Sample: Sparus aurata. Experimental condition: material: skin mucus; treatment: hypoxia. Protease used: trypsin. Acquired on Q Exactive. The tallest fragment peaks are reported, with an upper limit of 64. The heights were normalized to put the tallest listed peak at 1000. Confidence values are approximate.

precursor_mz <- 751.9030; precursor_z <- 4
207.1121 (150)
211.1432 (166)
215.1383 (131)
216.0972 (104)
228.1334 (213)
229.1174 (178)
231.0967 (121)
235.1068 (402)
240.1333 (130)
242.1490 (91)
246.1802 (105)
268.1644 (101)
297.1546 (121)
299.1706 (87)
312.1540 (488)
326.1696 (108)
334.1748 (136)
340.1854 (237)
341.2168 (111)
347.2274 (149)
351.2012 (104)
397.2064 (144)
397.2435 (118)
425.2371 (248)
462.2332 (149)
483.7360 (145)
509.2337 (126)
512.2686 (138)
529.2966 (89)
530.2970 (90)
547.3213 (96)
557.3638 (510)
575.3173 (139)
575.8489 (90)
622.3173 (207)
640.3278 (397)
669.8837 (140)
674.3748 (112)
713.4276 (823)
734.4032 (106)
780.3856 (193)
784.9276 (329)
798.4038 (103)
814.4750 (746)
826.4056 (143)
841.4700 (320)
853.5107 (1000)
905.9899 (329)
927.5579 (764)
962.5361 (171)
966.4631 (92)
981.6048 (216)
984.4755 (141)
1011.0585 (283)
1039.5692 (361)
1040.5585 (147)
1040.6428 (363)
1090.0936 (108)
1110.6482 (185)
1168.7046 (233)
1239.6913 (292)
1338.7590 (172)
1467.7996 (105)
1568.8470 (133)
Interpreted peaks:
246.1802	y(2)
347.2274	y(3)
557.3638	y(5)
853.5107	y(8)
981.6048	y(9)
1110.6482	y(10)
1239.6913	y(11)
1338.7590	y(12)
669.8837	y(12)(2+)
1467.7996	y(13)
734.4032	y(13)(2+)
1568.8470	y(14)
784.9276	y(14)(2+)
841.4700	y(15)(2+)
905.9899	y(16)(2+)
962.5361	y(17)(2+)
1011.0585	y(18)(2+)
674.3748	y(18)(3+)
1039.5692	y(19)(2+)
1090.0936	y(20)(2+)
312.1540	b(3)
425.2371	b(4)
512.2686	b(5)
640.3278	b(6)
826.4056	b(7)
984.4755	b(9)
622.3173	b(6)-18
966.4631	b(9)-18
397.2435	a(4)
211.1432	PL internal
215.1383	LT internal
216.0972	SQ internal
229.1174	DL internal
231.0967	TE internal
268.1644	GPL internal
297.1546	PAQ internal
340.1854	PLE internal
397.2064	GPLE internal
Likeliest peptide: PVDLSQWTGPLELTEVEEKPAQPLTVK
ID confidence: 0.99
Competing matches: none
Formula: C136H218N32O44 | Theoretical neutral mass: 3003.5805 Da | Explained intensity: 59% | Bonds covered: 20 of 26 | From protein: Phosphatidylethanolamine binding protein 1 (pebp1, A0A671XG20) | Location: 2-28 | Organism: Sparus aurata | Neutral mass: 3003.583 Da | Residues whose order the peaks leave open: P1-D3, P20-Q22, P23-L24, V26-K27
Apparently also in the isolation window: YAVQLLTPASLLGR/2 at m/z 751.44, with b(2) 235.1068, b(3) 334.1748, b(4) 462.2332, b(5) 575.3173, y(7) 713.4276, y(8) 814.4750, y(9) 927.5579, y(10) 1040.6428, y(11) 1168.7046